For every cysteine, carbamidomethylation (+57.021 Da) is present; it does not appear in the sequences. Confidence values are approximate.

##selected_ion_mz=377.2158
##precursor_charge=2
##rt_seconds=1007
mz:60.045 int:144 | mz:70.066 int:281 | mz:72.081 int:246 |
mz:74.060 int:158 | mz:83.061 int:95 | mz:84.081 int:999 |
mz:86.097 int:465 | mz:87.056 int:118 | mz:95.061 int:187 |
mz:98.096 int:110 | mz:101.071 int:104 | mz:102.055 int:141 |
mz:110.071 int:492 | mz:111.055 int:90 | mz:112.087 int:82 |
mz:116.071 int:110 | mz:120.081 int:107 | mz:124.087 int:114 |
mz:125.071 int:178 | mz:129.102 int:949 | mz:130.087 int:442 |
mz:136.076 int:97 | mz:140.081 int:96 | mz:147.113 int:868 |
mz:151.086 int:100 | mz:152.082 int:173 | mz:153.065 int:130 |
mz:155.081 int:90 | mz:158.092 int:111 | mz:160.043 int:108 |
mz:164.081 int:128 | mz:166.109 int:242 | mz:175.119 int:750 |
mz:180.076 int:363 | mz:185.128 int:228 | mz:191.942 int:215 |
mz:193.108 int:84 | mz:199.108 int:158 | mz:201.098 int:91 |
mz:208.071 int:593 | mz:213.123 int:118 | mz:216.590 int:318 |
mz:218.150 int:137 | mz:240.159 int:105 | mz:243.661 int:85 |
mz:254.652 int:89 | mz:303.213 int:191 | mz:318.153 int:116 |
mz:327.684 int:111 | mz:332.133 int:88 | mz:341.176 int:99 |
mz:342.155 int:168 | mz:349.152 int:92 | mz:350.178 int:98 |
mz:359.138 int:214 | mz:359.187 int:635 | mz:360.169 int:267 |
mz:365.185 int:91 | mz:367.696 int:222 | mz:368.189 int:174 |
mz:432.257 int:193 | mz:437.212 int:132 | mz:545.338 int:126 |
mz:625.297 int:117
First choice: (+26)-VSHSVAK
Chance of being right: 0.60
Labelled peaks: {"Imm-K-NH3": 84.081, "y1-H2O": 129.102, "y1": 147.113, "Imm-H": 110.071, "y1-NH3": 130.087, "Imm-V": 72.081, "a2": 185.128, "Imm-S": 60.045, "y2": 218.150, "b4": 437.212, "b2": 213.123, "a1": 98.096, "b3": 350.178}

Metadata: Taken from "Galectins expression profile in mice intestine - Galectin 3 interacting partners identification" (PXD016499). The sample comes from Mus musculus. Conditions of this sample: strain: C57BL/6; material: jejunum enterocytes. Protein digestion was performed with trypsin. Fragmentation: HCD.